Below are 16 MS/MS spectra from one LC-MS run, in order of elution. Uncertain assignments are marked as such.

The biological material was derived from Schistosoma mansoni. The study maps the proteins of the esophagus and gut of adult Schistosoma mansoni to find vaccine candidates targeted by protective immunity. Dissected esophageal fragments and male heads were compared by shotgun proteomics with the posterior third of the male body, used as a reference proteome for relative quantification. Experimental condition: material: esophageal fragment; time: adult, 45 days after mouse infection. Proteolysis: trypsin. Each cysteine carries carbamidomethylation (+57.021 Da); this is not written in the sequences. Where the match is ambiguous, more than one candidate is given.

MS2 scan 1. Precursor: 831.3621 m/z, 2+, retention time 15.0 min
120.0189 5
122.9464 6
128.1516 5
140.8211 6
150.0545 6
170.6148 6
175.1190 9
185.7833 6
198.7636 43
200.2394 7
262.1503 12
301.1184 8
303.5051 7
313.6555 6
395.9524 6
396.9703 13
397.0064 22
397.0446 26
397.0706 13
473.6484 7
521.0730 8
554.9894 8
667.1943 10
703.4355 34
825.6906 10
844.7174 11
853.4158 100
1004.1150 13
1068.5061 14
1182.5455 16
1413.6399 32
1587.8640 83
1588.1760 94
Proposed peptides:
  TM(+15.99)GSSNSQPEHVESR (0.90)
Modifications: oxidation on M2; Species: Schistosoma mansoni; Neutral mass: 1660.710 Da
Annotation:
175.12	y1
262.15	y2
853.42	y7
1068.51	y9
1182.55	y10
1413.64	y13

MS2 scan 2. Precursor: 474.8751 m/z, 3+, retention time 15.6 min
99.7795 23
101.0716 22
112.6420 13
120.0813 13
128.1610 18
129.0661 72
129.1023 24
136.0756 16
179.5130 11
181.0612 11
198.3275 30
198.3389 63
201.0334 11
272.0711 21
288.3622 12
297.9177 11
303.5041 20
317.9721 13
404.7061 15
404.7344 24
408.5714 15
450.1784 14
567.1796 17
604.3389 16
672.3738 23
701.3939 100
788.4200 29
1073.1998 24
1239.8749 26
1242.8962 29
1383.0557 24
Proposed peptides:
  ECGCQSPSVDRK (0.90)
Modifications: only the fixed ones; Species: Schistosoma mansoni; Neutral mass: 1421.603 Da
Annotation:
101.07	immonium Q
129.10	y1-H2O
272.07	b2-H2O
604.34	y5
701.39	y6
788.42	y7

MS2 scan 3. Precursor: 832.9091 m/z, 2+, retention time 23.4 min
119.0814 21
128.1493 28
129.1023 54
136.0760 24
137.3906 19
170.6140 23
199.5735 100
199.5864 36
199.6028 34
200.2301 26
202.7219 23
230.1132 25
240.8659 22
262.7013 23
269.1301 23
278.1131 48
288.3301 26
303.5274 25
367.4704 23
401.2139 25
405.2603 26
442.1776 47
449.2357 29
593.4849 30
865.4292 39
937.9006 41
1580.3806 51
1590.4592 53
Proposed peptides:
  TQQQLNSSTVETNSK (0.60)
  anything else (0.40)
Neutral mass: 1663.804 Da
Annotation:
129.10	y1-H2O
230.11	b2
449.24	y4
865.43	y8

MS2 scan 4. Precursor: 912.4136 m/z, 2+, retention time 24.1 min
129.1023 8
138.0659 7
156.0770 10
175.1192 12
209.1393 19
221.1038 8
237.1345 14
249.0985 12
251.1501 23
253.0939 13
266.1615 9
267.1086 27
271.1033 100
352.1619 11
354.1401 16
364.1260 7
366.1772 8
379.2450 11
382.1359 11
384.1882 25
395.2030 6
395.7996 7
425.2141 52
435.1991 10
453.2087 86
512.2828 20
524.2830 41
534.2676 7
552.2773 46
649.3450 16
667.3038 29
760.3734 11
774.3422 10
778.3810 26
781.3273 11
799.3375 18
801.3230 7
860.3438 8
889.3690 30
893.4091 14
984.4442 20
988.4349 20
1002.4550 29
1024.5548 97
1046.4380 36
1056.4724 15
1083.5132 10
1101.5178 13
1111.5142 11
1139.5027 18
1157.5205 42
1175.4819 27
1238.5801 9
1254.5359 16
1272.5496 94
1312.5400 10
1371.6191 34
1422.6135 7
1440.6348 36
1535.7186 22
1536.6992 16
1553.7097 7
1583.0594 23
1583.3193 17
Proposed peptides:
  VSEHVDTYDEHKLHD (0.99)
Modifications: none; Species: Schistosoma mansoni; Neutral mass: 1822.813 Da
Annotation:
209.14	internal HV-CO
237.13	internal HV
249.10	internal EH-H2O
251.15	internal LH
253.09	y2-H2O
266.16	internal HK
267.11	internal EH
271.10	y2
352.16	internal HVD
354.14	internal SEH
364.13	internal DEH-H2O
366.18	y3-H2O
379.25	internal HKL
382.14	internal DEH
384.19	y3
395.20	internal EHK
425.21	a4
435.20	b4-H2O
453.21	b4
512.28	y4
524.28	a5
534.27	b5-H2O
552.28	b5
649.35	y5
667.30	b6
760.37	y6-H2O
778.38	y6
893.41	y7
1046.44	b9
1056.47	y8
1139.50	y9-H2O
1157.52	y9
1175.48	b10
1254.54	y10-H2O
1272.55	y10
1312.54	b11
1371.62	y11
1422.61	b12-H2O
1440.63	b12
1535.72	b13-H2O
1536.70	b13-NH3
1553.71	b13

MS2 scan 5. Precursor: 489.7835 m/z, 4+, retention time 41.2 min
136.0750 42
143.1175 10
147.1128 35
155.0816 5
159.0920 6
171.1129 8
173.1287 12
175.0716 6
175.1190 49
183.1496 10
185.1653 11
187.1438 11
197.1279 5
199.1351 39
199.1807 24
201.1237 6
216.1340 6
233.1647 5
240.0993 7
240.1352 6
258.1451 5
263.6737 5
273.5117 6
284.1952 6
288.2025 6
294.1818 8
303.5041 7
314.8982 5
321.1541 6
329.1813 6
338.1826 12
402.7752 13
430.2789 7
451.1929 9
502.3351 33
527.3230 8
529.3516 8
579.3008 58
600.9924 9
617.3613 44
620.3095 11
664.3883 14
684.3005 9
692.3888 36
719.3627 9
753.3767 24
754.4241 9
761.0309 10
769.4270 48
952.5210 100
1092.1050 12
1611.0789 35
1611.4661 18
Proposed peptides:
  LRDHGLLAKPTHDTIIR (0.99)
Modifications: none; Neutral mass: 1955.105 Da
Annotation:
143.12	internal GL-CO
171.11	internal GL
175.12	y1
284.20	internal GLL
288.20	y2
338.18	b6-NH3^2
451.19	internal PTHD
502.34	y4
579.30	b5
617.36	y5
664.39	a6
692.39	b6
754.42	y6
952.52	y8

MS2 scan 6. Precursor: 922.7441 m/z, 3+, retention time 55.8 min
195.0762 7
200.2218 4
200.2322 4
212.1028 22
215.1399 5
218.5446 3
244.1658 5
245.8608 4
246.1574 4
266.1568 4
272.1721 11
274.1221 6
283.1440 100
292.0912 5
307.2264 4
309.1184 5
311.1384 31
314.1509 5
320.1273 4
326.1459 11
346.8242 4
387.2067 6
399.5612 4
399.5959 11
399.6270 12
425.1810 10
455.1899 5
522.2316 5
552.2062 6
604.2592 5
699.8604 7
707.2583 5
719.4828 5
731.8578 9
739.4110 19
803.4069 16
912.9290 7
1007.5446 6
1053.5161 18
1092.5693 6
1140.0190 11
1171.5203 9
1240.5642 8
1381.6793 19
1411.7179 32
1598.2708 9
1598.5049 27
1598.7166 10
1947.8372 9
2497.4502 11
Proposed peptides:
  FYNPNNEMMYPGEENLM(+15.99)FTRPR (0.55)
  anything else (0.45)
Neutral mass: 2765.210 Da
Annotation:
272.17	y2
283.14	a2
311.14	b2
326.15	internal NPN
425.18	b3
455.19	internal PNNE
522.23	b4
699.86	y12-CH4SO^2
731.86	y12^2
1171.52	y19^2

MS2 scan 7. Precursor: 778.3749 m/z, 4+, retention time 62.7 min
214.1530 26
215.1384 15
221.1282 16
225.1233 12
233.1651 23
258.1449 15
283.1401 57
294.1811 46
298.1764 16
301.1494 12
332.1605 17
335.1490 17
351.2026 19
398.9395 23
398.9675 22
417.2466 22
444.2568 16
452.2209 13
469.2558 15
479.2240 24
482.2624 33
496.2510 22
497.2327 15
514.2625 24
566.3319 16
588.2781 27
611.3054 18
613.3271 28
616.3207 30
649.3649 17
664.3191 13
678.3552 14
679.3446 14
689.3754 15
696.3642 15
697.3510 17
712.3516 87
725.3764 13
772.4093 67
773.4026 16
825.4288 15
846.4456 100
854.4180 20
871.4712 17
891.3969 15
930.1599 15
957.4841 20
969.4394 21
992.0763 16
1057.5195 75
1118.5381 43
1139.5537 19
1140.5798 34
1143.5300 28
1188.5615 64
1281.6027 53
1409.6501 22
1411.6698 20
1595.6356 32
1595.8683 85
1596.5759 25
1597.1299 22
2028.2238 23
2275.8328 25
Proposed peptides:
  QIGNTVTPTVTFTM(+15.99)DGDKMTMLTESTFK (0.85)
  anything else (0.15)
Modifications: oxidation on M14; Species: Schistosoma mansoni; Neutral mass: 3109.470 Da
Annotation:
214.15	a2
225.12	b2-NH3
294.18	y2
298.18	internal VTP
301.15	internal GDK
482.26	y4
496.25	b5-H2O
497.23	b5-NH3
514.26	b5
611.31	y5
613.33	b6
696.36	b7-H2O
697.35	b7-NH3
712.35	y6
825.43	y7
1057.52	y9
1143.53	b21^2
1188.56	y10

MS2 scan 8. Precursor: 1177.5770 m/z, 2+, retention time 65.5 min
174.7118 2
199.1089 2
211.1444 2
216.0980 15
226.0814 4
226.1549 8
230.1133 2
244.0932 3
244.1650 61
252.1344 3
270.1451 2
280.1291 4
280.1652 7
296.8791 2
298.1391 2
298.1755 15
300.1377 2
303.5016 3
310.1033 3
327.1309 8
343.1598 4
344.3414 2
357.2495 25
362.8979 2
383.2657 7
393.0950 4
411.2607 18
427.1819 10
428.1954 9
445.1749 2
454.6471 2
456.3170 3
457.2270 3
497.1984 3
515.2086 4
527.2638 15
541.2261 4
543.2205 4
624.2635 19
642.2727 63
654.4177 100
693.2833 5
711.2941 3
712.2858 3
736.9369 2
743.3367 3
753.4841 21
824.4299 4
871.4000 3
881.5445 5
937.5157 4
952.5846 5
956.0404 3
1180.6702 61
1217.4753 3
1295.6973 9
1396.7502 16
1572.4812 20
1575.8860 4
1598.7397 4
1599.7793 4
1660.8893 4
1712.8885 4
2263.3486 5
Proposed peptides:
  (-17.03)-QSVENTSTQTDPMAQVPTVLPK (0.99)
Modifications: cyclisation to pyroglutamate on the N-terminus; Neutral mass: 2353.139 Da
Annotation:
199.11	internal PT
211.14	internal LP
216.10	internal NT
226.08	internal EN-H2O
226.15	y2-H2O
230.11	internal TQ
244.09	internal EN
244.17	y2
270.15	a3
280.13	b3-H2O
280.17	internal VPT-H2O
298.14	b3
298.18	internal VPT
300.14	internal PMA
343.16	internal VEN
357.25	y3
411.26	internal PTVL
427.18	b4
428.20	internal PMAQ
445.17	internal TDPM
456.32	y4
527.26	internal PMAQV
541.23	b5
624.26	b6-H2O
642.27	b6
654.42	y6
711.29	b7-H2O
753.48	y7
881.54	y8
952.58	y9
1180.67	y11
1295.70	y12
1396.75	y13
1712.89	y16

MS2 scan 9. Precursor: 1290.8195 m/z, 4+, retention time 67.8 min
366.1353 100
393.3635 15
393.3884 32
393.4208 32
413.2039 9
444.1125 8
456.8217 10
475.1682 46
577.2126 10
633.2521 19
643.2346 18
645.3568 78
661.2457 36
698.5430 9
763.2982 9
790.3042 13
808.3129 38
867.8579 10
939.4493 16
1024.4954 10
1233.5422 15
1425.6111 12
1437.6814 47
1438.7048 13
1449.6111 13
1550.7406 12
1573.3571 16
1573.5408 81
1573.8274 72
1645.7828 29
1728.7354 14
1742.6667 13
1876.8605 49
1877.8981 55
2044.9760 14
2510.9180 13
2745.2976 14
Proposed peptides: unidentified
Neutral mass: 5159.249 Da

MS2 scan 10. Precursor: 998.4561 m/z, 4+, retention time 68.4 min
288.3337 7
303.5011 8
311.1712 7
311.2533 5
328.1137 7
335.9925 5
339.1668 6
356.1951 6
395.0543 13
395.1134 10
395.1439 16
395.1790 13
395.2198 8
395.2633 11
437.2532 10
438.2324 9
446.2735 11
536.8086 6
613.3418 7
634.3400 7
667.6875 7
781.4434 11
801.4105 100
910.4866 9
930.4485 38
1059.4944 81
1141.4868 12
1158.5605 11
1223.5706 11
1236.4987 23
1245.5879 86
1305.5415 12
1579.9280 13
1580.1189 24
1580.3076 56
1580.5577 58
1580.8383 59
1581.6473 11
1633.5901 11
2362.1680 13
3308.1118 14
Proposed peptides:
  (-17.03)-QLTVEKVEDESMVEQQDGDMSVADVSVEEPEESIAR (0.60)
  anything else (0.40)
Neutral mass: 3989.795 Da
Annotation:
446.27	y4
781.44	b7
801.41	y7
910.49	b8
930.45	y8
1059.49	y9
1158.56	y10
1223.57	b11-H2O
1245.59	y11

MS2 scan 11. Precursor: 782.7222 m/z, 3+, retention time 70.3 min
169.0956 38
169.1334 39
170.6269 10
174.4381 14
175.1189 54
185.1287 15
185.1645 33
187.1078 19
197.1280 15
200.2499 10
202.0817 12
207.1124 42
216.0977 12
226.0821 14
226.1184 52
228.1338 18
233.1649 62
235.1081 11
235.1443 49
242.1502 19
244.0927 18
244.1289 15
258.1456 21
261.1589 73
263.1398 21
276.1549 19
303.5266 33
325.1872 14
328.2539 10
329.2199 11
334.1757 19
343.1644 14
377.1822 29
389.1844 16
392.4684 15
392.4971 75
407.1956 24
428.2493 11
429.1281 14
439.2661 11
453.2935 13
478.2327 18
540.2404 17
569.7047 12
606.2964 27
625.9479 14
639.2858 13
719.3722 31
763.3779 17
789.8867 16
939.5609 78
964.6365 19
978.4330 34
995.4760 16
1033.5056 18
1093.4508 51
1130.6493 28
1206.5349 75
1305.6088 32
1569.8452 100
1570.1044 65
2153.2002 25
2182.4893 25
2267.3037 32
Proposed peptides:
  VYNLGTGQGYSVLQM(+15.99)IQAMEK (0.90)
Modifications: oxidation on M15; Species: Schistosoma mansoni; Neutral mass: 2345.145 Da
Annotation:
235.14	a2
258.15	y2-H2O
263.14	b2
276.15	y2
377.18	b3
389.18	y3-H2O
407.20	y3
478.23	y4
606.30	y5
719.37	y6
1033.51	y19-H2O^2

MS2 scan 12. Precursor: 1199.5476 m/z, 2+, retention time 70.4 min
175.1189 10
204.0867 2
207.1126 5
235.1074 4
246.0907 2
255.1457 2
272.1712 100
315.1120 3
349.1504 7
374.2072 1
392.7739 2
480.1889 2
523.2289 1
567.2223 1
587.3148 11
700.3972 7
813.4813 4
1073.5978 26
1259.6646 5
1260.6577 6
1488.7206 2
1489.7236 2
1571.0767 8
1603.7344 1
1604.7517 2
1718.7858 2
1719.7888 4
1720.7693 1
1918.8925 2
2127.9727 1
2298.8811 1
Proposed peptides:
  SFNMSIDDNDGEPYLILSDPR (0.99)
Modifications: none; Neutral mass: 2397.081 Da
Annotation:
175.12	y1
207.11	a2
235.11	b2
246.09	internal NM
255.15	y2-NH3
272.17	y2
349.15	b3
374.21	internal PYL
480.19	b4
567.22	b5
587.31	y5
700.40	y6
813.48	y7
1073.60	y9
1259.66	y11
1260.66	y11 13C
1488.72	y13
1489.72	y13 13C
1718.79	y15
1719.79	y15 13C
1918.89	y17

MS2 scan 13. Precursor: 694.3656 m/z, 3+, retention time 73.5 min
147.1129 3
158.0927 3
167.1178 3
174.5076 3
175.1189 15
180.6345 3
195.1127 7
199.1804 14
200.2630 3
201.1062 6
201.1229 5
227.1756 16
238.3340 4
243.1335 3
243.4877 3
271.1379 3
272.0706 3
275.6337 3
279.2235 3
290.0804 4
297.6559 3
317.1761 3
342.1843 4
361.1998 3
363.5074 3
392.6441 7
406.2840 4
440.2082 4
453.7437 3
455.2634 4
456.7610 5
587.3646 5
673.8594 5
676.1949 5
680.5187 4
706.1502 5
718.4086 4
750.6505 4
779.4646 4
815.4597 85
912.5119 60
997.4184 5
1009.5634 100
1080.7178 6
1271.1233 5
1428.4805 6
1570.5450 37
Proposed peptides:
  LILECEASGVPPPMIIWR (0.90)
Modifications: only the fixed ones; Neutral mass: 2080.075 Da
Annotation:
158.09	y1-NH3
167.12	internal PP-CO
175.12	y1
195.11	internal PP
199.18	a2
227.18	b2
243.13	internal LE
272.07	internal EC-H2O
290.08	internal EC
342.18	internal PMI
361.20	y2
456.76	y7^2
587.36	y4
718.41	y5
815.46	y6
912.51	y7
1009.56	y8

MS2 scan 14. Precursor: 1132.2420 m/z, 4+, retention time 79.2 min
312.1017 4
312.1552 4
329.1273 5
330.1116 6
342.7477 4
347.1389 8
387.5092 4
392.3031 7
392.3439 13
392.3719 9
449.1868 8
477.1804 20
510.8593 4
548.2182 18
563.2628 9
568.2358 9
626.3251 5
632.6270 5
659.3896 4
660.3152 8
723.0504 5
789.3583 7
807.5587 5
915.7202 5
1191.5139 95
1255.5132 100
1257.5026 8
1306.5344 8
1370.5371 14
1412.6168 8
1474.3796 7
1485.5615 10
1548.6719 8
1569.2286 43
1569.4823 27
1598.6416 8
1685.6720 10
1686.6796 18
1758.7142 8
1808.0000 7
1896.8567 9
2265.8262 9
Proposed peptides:
  QSMFALEPVDDFDLDHWGNFEPIHSLDDPSTM(+15.99)MEQMER (0.30)
  QSMFALEPVDDFDLDHWGNFEPIHSLDDPSTMM(+15.99)EQMER (0.25)
  anything else (0.45)
Localization is not certain.
Neutral mass: 4524.939 Da
Annotation under the best match:
312.16	internal PVD
329.13	b3-H2O
330.11	b3-NH3
347.14	b3
477.18	b4-NH3
548.22	b5-NH3
563.26	y4
660.32	b6-H2O
789.36	b7-H2O
1191.51	y10-CH4SO
1255.51	y10
1306.53	y11-CH4SO
1370.54	y11
1412.62	b24-NH3^2
1485.56	y12
1598.64	y13
1685.67	y14
1686.68	y14 13C

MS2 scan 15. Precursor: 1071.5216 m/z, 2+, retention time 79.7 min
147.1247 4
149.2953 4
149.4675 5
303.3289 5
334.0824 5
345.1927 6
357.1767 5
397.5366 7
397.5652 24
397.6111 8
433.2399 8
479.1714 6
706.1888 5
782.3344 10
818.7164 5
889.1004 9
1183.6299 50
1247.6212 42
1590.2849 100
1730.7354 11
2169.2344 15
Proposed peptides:
  DYFENLLPM(+15.99)AVTEAVNTAK (0.60)
  anything else (0.40)
Neutral mass: 2141.029 Da
Annotation:
433.24	y4
782.33	b6
1183.63	y12-CH4SO
1247.62	y12

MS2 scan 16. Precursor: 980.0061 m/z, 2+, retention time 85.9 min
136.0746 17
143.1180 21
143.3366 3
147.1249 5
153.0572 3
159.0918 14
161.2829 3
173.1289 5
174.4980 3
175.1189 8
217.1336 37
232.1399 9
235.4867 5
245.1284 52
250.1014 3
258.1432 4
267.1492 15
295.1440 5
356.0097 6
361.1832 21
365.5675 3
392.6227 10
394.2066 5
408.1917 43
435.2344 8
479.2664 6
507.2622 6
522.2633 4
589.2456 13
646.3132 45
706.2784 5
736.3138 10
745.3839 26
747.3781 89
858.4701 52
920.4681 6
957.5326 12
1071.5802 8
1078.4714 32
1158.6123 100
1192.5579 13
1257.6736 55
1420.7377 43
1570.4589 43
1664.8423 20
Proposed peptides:
  FFPFYVSNVLVGLDEGR (0.99)
Modifications: none; Species: Schistosoma mansoni; Neutral mass: 1957.998 Da
Annotation:
136.07	immonium Y
175.12	y1
217.13	internal FP-CO
232.14	y2
245.13	internal FP
267.15	a2
295.14	b2
361.18	y3
408.19	internal PFY
479.27	y9^2
507.26	internal PFYV
646.31	y6
745.38	y7
858.47	y8
957.53	y9
1071.58	y10
1158.61	y11
1257.67	y12
1420.74	y13
1664.84	y15